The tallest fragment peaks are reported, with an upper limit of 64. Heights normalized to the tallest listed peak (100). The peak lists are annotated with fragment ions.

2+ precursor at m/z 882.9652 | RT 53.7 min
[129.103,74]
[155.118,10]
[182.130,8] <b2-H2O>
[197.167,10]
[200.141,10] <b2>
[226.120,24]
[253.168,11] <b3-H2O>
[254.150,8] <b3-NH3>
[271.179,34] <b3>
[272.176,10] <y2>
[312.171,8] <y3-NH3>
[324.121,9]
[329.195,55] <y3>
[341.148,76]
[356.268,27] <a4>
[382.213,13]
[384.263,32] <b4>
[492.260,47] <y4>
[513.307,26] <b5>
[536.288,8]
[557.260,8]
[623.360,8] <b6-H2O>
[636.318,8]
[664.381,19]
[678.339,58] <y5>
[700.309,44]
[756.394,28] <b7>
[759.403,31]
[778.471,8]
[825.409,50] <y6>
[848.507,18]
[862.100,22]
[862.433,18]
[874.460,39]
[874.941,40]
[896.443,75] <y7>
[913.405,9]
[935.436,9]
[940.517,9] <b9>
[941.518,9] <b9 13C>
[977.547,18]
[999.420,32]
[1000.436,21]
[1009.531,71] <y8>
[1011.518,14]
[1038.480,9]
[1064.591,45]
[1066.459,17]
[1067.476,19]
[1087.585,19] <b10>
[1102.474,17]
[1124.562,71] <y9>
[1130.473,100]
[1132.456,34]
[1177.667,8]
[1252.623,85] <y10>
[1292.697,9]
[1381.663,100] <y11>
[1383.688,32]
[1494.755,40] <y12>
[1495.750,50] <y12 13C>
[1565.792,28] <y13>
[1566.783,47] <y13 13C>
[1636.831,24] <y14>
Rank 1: KAALEQDLAFWYGPR (99%)
Modified residues: none | Formula: C83H121N21O22 | Calculated monoisotopic mass: 1763.8995 Da | Precursor error: +9.3 ppm | Share of listed intensity explained: 55% | Source protein: Heme oxygenase 1 (HMOX1, P09601) | Position in protein: 86-100 | Taxon: Homo sapiens | Neutral mass: 1763.916 Da | Order not fixed by the main ion series: P14-R15

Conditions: Material from Homo sapiens was analysed. Digestion: trypsin. Fragment ions were generated by HCD.